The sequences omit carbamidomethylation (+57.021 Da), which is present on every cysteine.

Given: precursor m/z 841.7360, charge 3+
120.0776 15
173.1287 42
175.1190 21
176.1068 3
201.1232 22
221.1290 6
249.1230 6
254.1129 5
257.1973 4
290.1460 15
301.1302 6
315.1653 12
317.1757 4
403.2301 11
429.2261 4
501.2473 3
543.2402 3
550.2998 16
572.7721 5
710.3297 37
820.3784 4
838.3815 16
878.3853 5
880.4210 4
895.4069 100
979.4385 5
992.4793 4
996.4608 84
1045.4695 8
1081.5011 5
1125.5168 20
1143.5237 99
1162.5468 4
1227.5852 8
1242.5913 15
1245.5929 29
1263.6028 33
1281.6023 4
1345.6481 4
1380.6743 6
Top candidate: TVNWKFSESTTVFTGQCFIDR [99%]
Elemental formula: C113H167N29O35S
Monoisotopic mass: 2522.1900 Da
Matched intensity: 86%
Cleavages seen: 14 of 20
From protein: Avidin (AVD, P02701)
Protein positions: 91-111
Precursor neutral mass: 2522.186 Da
Order taken from the database: T1-V2, K5-E8, S9-T11
Fragment matches: 175.1190 [y1], 290.1460 [y2], 403.2301 [y3], 550.2998 [y4], 710.3297 [y5], 838.3815 [y6], 895.4069 [y7], 996.4608 [y8], 1143.5237 [y9], 1242.5913 [y10], 201.1232 [b2], 315.1653 [b3], 501.2473 [b4], 992.4793 [b8], 1281.6023 [b11], 1380.6743 [b12], 820.3784 [y6-H2O], 878.3853 [y7-NH3], 979.4385 [y8-NH3], 1125.5168 [y9-H2O], 1162.5468 [b10-H2O], 1263.6028 [b11-H2O], 173.1287 [a2], 221.1290 [int. FT-CO], 249.1230 [int. FT], 301.1302 [int. NW], 429.2261 [int. NWK]

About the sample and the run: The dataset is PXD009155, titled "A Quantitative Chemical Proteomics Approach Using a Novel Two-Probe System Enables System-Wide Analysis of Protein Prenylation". Organisms in this study: Homo sapiens and Mus musculus. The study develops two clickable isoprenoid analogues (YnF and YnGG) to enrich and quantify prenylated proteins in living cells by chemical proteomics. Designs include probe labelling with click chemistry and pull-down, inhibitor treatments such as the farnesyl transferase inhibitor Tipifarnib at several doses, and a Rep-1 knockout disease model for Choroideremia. Protease for the digest: trypsin. The data come from Q Exactive.